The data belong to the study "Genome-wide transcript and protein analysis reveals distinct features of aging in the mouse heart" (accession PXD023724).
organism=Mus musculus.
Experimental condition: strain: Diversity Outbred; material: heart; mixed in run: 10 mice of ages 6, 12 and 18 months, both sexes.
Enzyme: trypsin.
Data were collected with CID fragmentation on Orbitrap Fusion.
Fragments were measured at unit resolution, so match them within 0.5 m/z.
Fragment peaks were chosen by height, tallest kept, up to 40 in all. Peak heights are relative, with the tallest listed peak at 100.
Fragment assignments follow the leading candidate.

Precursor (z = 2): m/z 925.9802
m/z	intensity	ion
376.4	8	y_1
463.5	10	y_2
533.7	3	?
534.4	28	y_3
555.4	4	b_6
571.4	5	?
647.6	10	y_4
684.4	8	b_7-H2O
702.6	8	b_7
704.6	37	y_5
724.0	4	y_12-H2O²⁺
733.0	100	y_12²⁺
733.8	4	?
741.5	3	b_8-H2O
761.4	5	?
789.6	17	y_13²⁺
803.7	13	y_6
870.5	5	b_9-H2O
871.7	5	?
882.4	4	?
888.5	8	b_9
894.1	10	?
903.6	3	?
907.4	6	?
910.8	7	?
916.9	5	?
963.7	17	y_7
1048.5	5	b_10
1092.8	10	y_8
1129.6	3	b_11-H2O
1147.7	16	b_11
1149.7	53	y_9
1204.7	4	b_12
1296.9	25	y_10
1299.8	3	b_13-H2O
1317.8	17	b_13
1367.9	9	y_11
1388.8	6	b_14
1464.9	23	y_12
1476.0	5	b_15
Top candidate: TGDLPAFGEC[Carbamidomethyl]VGIASK[TMT6plex]
Probability: 99%
Lower-ranked matches: n/a
Chemical formula: C78[13C]4H132N19[15N]O26S
Cleavages seen: 13 of 15
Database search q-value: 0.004
Protein match: Talin-2 (Tln2, Q71LX4)
Position in protein: 1419-1434
Protein's organism: Mus musculus
Precursor neutral mass: 1849.946 Da
Order not shown by the fragments: T1-D3